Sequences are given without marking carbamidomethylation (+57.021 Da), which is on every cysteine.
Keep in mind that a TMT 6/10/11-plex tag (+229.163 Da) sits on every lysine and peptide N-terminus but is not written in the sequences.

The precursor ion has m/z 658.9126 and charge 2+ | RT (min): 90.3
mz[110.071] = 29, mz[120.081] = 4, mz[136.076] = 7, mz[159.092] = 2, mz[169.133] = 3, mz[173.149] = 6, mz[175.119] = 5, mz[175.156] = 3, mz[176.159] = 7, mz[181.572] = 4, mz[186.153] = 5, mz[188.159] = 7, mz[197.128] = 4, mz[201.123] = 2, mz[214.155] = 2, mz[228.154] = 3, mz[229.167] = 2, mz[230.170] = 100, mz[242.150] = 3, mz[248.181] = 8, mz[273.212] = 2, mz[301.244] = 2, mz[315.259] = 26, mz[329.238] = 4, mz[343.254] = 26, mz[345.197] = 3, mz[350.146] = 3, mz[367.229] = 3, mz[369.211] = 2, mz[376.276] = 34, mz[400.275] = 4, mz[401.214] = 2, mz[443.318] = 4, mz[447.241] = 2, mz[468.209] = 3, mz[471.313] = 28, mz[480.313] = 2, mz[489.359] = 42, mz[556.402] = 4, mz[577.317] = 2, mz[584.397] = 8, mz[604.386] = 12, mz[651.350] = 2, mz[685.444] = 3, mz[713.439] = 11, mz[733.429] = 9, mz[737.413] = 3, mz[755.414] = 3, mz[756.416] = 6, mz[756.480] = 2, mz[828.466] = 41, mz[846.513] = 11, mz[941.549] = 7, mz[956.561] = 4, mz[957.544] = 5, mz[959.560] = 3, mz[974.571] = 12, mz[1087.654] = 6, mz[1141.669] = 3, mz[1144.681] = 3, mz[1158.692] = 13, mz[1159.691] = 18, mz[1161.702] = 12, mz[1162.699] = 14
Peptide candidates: {"IQLEDIK": "fair", "LQIEDLK": "speculative"}
The sequence fits with Ile and with Leu.
Measured neutral mass: 1315.811 Da
Annotated peaks, assuming the first: 376.276 = y1 +K | 489.359 = y2 +I | 604.386 = y3 +D | 733.429 = y4 +E | 846.513 = y5 +L | 974.571 = y6 +Q | 343.254 = b1 +I | 471.313 = b2 +Q | 584.397 = b3 +L | 713.439 = b4 +E | 828.466 = b5 +D | 941.549 = b6 +I | 956.561 = y6-18 | 957.544 = y6-17 | 315.259 = a1 | 443.318 = a2 | 556.402 = a3 | 685.444 = a4 | 214.155 = int. QL-28 | 242.150 = int. QL | 230.170 = whole tag

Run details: Species: Mus musculus. Sample details: strain: C57BL/6J background; material: hippocampus; time: postnatal day 20; extract: total proteome (phospho-enrichment flow-through), high-pH reversed-phase fraction; tmt mix: 5 control and 5 Ndr1/2 double knockout hippocampi; fraction: high-pH fraction 4. Protease for the digest: trypsin. Note that the data were acquired on Orbitrap Eclipse with HCD fragmentation.